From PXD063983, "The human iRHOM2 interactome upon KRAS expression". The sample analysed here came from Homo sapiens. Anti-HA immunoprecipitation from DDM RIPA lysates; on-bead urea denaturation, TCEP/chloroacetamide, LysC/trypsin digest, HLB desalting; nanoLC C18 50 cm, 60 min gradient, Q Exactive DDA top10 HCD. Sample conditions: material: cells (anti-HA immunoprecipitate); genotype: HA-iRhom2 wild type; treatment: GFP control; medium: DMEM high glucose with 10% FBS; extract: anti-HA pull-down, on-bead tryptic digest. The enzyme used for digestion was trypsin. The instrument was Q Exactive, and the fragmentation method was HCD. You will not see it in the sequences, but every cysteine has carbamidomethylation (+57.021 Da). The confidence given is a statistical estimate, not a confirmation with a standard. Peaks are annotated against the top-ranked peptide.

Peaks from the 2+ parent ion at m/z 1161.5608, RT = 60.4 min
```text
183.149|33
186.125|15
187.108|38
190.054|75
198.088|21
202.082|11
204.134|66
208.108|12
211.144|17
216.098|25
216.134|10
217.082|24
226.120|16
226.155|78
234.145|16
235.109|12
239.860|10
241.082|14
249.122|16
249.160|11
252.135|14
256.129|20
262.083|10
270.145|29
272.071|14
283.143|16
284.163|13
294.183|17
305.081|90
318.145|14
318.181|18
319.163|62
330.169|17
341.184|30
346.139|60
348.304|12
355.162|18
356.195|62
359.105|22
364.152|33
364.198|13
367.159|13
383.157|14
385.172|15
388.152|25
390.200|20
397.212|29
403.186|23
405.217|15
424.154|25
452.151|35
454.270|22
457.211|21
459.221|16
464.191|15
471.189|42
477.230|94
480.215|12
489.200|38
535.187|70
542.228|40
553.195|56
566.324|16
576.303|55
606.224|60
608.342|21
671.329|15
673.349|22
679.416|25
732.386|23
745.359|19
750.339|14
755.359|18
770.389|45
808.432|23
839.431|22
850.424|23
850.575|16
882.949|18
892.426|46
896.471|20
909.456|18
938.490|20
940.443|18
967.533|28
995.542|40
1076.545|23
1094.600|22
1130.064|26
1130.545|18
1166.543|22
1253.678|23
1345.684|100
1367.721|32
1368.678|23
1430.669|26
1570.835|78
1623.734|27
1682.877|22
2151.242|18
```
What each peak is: {"204.13": "y2", "319.16": "y3", "390.20": "y4", "477.23": "y5", "576.30": "y6", "732.39": "y8", "892.43": "y9", "1076.55": "y11", "1345.68": "y14", "673.35": "y14++", "1570.84": "y16", "190.05": "b1", "305.08": "b2", "452.15": "b3", "553.20": "b4", "186.13": "y2-H2O", "187.11": "y2-NH3", "459.22": "y5-H2O", "241.08": "b2-CH4SO", "388.15": "b3-CH4SO", "489.20": "b4-CH4SO", "535.19": "b4-H2O", "606.22": "b5-H2O", "424.15": "a3", "252.14": "int. PAT-H2O", "270.15": "int. PAT", "341.18": "int. PATA", "346.14": "int. DFT-H2O", "364.15": "int. DFT", "454.27": "int. PATAL"}
Candidate sequences:
* (ac)-M(ox)DFTAQPKPATALCGVVSADGK: confident, 99%
Modified residues: acetylation on the N-terminus and oxidation on M1
Elemental formula: C99H160N26O34S2
Intensity explained: 47%
Bonds covered: 14 of 21
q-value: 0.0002
Organism: Homo sapiens
Measured neutral mass: 2321.107 Da